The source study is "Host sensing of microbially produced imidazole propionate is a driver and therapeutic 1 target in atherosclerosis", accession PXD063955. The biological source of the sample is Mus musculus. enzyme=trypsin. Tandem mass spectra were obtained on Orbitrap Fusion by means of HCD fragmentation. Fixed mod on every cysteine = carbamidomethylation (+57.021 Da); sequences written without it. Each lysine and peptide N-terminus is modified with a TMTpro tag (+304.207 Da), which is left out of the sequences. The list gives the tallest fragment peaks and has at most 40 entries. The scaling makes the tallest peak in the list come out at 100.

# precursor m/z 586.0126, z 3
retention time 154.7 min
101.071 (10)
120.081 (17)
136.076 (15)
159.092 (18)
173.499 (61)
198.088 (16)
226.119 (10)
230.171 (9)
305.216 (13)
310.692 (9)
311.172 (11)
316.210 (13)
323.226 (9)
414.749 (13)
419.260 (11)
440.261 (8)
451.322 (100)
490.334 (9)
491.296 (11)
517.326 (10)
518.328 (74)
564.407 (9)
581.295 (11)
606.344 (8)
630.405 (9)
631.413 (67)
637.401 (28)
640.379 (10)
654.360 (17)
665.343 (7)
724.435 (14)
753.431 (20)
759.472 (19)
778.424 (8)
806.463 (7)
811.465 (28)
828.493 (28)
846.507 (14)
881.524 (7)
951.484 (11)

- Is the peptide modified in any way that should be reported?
  No modifications to list.

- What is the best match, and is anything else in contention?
  GGVIQSVSSWK (99%)

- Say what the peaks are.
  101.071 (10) [Q immonium]
120.081 (17) [unassigned]
136.076 (15) [unassigned]
159.092 (18) [W immonium]
173.499 (61) [unassigned]
198.088 (16) [unassigned]
226.119 (10) [unassigned]
230.171 (9) [unassigned]
305.216 (13) [tag ion]
310.692 (9) [y2-NH3++]
311.172 (11) [unassigned]
316.210 (13) [unassigned]
323.226 (9) [unassigned]
414.749 (13) [unassigned]
419.260 (11) [b2]
440.261 (8) [unassigned]
451.322 (100) [y1]
490.334 (9) [a3]
491.296 (11) [unassigned]
517.326 (10) [unassigned]
518.328 (74) [b3]
564.407 (9) [unassigned]
581.295 (11) [unassigned]
606.344 (8) [unassigned]
630.405 (9) [unassigned]
631.413 (67) [b4]
637.401 (28) [y2]
640.379 (10) [unassigned]
654.360 (17) [unassigned]
665.343 (7) [unassigned]
724.435 (14) [y3]
753.431 (20) [unassigned]
759.472 (19) [b5]
778.424 (8) [unassigned]
806.463 (7) [unassigned]
811.465 (28) [y4]
828.493 (28) [b6-H2O]
846.507 (14) [b6]
881.524 (7) [unassigned]
951.484 (11) [unassigned]